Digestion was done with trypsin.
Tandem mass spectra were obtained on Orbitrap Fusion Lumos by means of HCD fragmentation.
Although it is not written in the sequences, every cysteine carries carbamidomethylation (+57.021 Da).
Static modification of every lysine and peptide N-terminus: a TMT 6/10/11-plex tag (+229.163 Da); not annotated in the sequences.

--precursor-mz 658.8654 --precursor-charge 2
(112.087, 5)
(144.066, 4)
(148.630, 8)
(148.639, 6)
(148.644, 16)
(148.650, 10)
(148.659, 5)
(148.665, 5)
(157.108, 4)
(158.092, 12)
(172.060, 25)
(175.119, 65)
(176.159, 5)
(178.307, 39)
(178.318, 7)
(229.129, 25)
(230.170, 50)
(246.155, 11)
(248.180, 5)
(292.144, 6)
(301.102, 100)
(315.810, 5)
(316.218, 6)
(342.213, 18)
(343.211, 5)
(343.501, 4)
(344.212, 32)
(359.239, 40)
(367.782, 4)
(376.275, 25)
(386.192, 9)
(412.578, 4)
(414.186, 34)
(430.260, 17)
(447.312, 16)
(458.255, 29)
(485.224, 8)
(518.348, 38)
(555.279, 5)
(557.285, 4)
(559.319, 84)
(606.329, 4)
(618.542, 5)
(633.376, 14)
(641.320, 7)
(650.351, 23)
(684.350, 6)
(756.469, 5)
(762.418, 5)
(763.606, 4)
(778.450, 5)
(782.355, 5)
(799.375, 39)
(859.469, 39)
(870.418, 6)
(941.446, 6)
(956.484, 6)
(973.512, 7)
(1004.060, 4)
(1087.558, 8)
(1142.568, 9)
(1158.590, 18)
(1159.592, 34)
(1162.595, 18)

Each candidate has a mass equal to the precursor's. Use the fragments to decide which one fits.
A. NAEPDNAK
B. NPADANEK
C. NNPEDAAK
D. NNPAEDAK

Option C. The b and y ion matches total 6 for A, 4 for B, 13 for C and 9 for D.

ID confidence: 0.99
Fragment assignments: cleaved tag 230.170, a1 316.218, b1 344.212, y1 376.275, a2 430.260, y2 447.312, b2 458.255, y3 518.348, y4 633.376, prec-17^2+ 650.351, b4 684.350, y5 762.418, b5-17 782.355, b5 799.375, y6 859.469, b6 870.418, b7 941.446, y7-17 956.484, y7 973.512